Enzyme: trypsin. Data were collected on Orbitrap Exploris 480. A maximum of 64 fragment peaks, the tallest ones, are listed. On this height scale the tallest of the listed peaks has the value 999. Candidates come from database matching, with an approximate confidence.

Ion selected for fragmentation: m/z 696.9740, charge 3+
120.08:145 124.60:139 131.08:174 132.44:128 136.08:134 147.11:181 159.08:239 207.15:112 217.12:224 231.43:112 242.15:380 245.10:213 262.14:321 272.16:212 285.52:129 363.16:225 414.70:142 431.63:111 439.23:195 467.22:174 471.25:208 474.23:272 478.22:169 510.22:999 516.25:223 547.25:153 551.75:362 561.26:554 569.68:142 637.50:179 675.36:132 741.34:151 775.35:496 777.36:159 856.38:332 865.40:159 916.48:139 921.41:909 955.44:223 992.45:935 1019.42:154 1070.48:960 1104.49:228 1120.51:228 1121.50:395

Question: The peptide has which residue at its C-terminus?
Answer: Lysine, written K.

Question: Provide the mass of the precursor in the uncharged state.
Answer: Computed: 2087.900 Da. Method: (m/z − 1.00728) × 3.

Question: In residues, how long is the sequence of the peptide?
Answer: 18 residues.

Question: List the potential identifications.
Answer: ITDHPEYVDPM(ox)DVSPDDK, probability 99%

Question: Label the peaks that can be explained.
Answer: y1 147.11, y2 262.14, y4 474.23, y5 561.26, y7 775.35, y9 1019.42, y9++ 510.22, b4 467.22, b7 856.38, b8 955.44, b8++ 478.22, b9 1070.48, a4 439.23, imm. Y 136.08

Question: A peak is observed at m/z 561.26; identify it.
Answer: The peak at m/z 561.26 belongs to y5, i.e. the last 5 residues (SPDDK), charge 1+.